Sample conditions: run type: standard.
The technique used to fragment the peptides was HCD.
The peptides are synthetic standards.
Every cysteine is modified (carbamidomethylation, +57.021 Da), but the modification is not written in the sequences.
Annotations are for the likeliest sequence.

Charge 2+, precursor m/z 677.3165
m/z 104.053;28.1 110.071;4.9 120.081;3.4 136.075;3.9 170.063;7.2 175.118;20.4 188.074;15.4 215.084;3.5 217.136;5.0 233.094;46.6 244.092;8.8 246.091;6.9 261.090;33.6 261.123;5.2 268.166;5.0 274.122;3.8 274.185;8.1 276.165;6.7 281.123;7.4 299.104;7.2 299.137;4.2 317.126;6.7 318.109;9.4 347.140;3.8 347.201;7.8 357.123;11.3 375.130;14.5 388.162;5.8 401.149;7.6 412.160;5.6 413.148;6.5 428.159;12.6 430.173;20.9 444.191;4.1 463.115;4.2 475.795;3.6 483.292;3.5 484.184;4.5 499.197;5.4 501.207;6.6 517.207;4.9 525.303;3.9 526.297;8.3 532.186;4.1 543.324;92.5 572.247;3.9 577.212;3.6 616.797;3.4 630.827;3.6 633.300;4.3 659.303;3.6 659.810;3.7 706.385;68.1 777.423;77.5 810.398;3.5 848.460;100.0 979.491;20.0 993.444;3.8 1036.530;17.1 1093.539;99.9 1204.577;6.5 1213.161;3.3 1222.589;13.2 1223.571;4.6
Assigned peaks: 175.118 [y1 +R], 276.165 [y2 +T], 347.201 [y3 +A], 543.324 [y5 +PV], 706.385 [y6 +Y], 777.423 [y7 +A], 848.460 [y8 +A], 979.491 [y9 +M], 1036.530 [y10 +G], 1093.539 [y11 +G], 1222.589 [y12 +E], 261.090 [b2 +ME], 318.109 [b3 +G], 375.130 [b4 +G], 577.212 [b6 +MA], 526.297 [y5-NH3], 1204.577 [y12-H2O], 357.123 [b4-H2O], 233.094 [a2], 347.140 [a4], 244.092 [int EGG], 246.091 [int GGM], 261.123 [int YP], 268.166 [int PVA], 274.122 [int MAA], 317.126 [int GGMA], 104.053 [immonium M], 136.075 [immonium Y]
Possible sequences:
1. MEGGMAAYPVATR	99%
Formula: C57H92N16O18S2; Calculated mass: 1352.6217 Da; Error: -2.4 ppm; Matched intensity: 78%; Precursor neutral mass: 1352.618 Da; Residues the ladder does not order: P9-V10